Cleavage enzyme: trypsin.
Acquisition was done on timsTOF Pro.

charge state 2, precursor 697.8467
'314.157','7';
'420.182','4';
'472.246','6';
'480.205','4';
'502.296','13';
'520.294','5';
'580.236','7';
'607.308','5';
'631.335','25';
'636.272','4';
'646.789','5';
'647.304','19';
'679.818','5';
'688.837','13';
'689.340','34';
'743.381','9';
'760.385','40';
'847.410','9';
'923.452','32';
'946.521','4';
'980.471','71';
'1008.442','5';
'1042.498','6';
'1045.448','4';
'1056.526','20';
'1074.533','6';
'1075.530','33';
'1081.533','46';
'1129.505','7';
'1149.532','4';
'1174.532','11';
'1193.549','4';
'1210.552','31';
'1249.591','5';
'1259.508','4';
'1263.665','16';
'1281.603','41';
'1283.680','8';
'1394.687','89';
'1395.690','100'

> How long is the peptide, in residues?
It has 12 residues.

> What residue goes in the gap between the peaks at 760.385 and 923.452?
Observed difference: 163.067. Matching residue: tyrosine (Y). Residue mass: 163.063.

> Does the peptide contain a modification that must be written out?
No, none.

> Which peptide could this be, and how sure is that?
{"IAETGYEEQNIK": 0.99}

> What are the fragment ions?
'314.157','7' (?);
'420.182','4' (?);
'472.246','6' (b5);
'480.205','4' (?);
'502.296','13' (y4);
'520.294','5' (?);
'580.236','7' (?);
'607.308','5' (?);
'631.335','25' (y5);
'636.272','4' (?);
'646.789','5' (?);
'647.304','19' (?);
'679.818','5' (?);
'688.837','13' (p-H2O++);
'689.340','34' (p-NH3++);
'743.381','9' (?);
'760.385','40' (y6);
'847.410','9' (?);
'923.452','32' (y7);
'946.521','4' (?);
'980.471','71' (y8);
'1008.442','5' (?);
'1042.498','6' (?);
'1045.448','4' (?);
'1056.526','20' (?);
'1074.533','6' (?);
'1075.530','33' (?);
'1081.533','46' (y9);
'1129.505','7' (?);
'1149.532','4' (?);
'1174.532','11' (?);
'1193.549','4' (y10-NH3);
'1210.552','31' (y10);
'1249.591','5' (?);
'1259.508','4' (?);
'1263.665','16' (?);
'1281.603','41' (y11);
'1283.680','8' (?);
'1394.687','89' (p);
'1395.690','100' (p iso1)

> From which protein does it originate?
Uncharacterized protein (L917_13127, W2KR86), residues 127 to 138; number of other genes with the same peptide: 2.

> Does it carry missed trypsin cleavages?
No missed sites.

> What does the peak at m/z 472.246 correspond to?
m/z 472.246 is due to b5, that is, the first 5 residues (IAETG), charge 1+.